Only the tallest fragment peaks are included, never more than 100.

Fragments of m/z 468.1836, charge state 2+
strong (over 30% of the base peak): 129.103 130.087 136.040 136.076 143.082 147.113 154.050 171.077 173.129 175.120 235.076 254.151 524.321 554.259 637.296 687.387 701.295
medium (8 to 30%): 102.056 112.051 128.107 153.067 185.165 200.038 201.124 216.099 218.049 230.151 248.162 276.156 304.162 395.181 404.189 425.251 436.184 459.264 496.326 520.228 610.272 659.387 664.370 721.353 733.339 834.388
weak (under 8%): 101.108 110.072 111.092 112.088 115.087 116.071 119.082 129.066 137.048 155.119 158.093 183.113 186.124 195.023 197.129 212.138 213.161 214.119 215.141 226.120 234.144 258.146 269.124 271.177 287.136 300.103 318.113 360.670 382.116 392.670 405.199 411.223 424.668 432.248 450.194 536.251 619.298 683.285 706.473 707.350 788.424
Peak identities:
637.296  y5-CH4SO
554.259  y4
171.077  b2-CH4SO
136.076  immonium Y
175.120  y1
235.076  b2
701.295  y5
436.184  precursor-CH4SO(2+)
304.162  y2
102.056  immonium E
683.285  y5-H2O
318.113  b3-CH4SO
392.670  y6-CH4SO(2+)
536.251  y4-H2O
287.136  y2-NH3
424.668  y6(2+)
112.088  immonium R-NH3
382.116  b3
158.093  y1-NH3
Peptide candidates:
#1 SM[Oxidation]M[Oxidation]SYER (very strong)
Elemental formula: C36H58N10O15S2
Mass error: +0.2 ppm
Intensity explained: 32%
Bonds covered: 5 of 6
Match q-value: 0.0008
From protein: Protein SON (SON, P18583)
Location: 1016-1022
Taxon: Homo sapiens
Measured neutral mass: 934.353 Da
Order not shown by the fragments: S4-Y5

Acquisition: Sample: Homo sapiens. Recorded for this sample: strain: HEK293T; material: cell lysate; genotype: transient expression of GFP-TLNRD1; treatment: GFP-TLNRD1 bait; medium: DMEM with 10% fetal bovine serum; extract: GFP-Trap pulldown. Proteins were digested with trypsin. Acquired on Orbitrap Fusion Lumos with HCD.